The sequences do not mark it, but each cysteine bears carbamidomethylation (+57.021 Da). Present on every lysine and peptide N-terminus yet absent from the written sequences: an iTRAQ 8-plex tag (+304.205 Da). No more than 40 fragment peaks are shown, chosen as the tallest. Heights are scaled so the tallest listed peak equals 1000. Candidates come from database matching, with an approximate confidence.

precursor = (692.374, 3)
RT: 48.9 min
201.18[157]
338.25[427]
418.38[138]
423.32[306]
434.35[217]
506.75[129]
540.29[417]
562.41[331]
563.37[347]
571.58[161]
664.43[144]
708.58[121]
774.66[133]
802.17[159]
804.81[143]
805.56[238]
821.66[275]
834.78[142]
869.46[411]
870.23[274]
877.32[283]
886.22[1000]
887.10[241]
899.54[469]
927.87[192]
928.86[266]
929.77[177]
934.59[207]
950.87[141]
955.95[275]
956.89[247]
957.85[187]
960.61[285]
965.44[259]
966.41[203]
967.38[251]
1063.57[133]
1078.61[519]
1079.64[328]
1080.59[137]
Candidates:
  EEELEELKEYR	99%
Mods: only the fixed ones; Explained intensity: 31%; Bonds covered: 6 of 10; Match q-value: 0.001; Precursor neutral mass: 2074.100 Da; Residues whose order the peaks leave open: E3-E5, K8-E9, Y10-R11
Assignments: y2 338.25; y4 899.54; y5^2+ 506.75; y6^2+ 571.58; y10^2+ 821.66; b1 434.35; b2 563.37; b5 934.59; b6 1063.57; b9^2+ 869.46; y6-H2O^2+ 562.41; a3 664.43

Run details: Material from Rattus rattus was analysed. Experimental condition: material: INS-1E insulinoma cells; strain: INS-1E. Digestion enzyme: trypsin. Run on LTQ Orbitrap Velos, fragmented with CID. MS2 resolution: low (0.5 m/z tolerance).